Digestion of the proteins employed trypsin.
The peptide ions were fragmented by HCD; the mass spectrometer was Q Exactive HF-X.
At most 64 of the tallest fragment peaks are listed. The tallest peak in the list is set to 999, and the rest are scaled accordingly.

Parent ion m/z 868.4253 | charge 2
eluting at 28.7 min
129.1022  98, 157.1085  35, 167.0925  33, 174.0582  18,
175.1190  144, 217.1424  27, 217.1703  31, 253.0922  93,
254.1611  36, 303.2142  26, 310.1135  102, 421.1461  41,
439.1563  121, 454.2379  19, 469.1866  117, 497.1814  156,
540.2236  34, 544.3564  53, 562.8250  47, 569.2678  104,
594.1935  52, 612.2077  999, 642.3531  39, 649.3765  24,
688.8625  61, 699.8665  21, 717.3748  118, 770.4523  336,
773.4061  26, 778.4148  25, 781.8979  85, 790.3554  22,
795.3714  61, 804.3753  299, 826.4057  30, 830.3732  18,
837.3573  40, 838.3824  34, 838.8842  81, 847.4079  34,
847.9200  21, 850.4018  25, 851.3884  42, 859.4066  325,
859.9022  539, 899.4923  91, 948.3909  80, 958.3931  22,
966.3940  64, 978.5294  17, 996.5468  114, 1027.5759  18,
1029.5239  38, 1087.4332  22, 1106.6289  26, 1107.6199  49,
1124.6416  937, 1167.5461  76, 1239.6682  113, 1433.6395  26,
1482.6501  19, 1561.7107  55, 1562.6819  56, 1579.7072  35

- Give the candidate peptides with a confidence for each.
  [Acetyl]-MEGHDPKEPEQLRK
Estimated confidence: secure, 99%
Other candidates: -

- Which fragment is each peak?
  303.2142 y(2), 544.3564 y(4), 770.4523 y(6), 899.4923 y(7), 1124.6416 y(9), 562.8250 y(9)++, 1239.6682 y(10), 688.8625 y(11)++, 717.3748 y(12)++, 781.8979 y(13)++, 174.0582 b(1), 497.1814 b(4), 612.2077 b(5), 837.3573 b(7), 966.3940 b(8), 1433.6395 b(12), 795.3714 b(13)++, 129.1022 y(1)-H2O, 1106.6289 y(9)-H2O, 1107.6199 y(9)-NH3, 594.1935 b(5)-H2O, 948.3909 b(8)-H2O, 469.1866 a(4), 253.0922 internal HD, 310.1135 internal GHD, 439.1563 internal EGHD

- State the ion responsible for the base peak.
  Assignment for m/z 612.2077: b(5), i.e. the first 5 residues (MEGHD), charge 1+.

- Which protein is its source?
  Heterogeneous nuclear ribonucleoprotein A3 (Gm6793, B2RXM2), residues 1 to 14.

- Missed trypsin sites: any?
  Yes, 2; the enzyme did not cut after K7 and R13.

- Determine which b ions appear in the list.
  b1, b4, b5, b7, b8, b12 and b13.